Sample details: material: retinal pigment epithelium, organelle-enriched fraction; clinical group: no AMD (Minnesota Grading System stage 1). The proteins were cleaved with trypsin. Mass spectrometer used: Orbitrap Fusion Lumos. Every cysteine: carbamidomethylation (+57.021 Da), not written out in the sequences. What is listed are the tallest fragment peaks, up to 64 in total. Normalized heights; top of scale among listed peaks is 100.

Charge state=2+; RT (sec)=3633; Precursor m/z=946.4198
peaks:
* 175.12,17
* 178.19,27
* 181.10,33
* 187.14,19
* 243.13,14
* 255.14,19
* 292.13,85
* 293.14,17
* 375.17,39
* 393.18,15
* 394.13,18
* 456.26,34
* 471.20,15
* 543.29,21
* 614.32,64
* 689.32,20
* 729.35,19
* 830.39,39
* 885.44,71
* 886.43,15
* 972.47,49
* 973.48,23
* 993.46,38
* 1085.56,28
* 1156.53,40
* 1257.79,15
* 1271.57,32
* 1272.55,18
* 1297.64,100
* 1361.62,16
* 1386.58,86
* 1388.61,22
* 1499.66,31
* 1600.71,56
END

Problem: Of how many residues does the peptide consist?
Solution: The peptide is 16 residues long.

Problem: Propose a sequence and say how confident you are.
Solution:
* YQTIDDYYTDASPSPR (prob. 0.99)

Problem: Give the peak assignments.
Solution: 175.12 [y1] | 255.14 [y2-NH3] | 292.13 [b2] | 375.17 [b3-H2O] | 393.18 [b3] | 394.13 [int(DDY)] | 456.26 [y4] | 543.29 [y5] | 614.32 [y6] | 729.35 [y7] | 830.39 [y8] | 993.46 [y9] | 1156.53 [y10] | 1271.57 [y11] | 1386.58 [y12] | 1499.66 [y13] | 1600.71 [y14]

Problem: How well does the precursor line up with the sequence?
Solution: theoretical_mz=946.4209; error=-1.1 ppm.

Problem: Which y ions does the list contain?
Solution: y1, y4, y5, y6, y7, y8, y9, y10, y11, y12, y13 and y14.

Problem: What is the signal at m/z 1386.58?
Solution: The identity of the m/z 1386.58 peak is y12: the last 12 residues (DDYYTDASPSPR), charge 1+.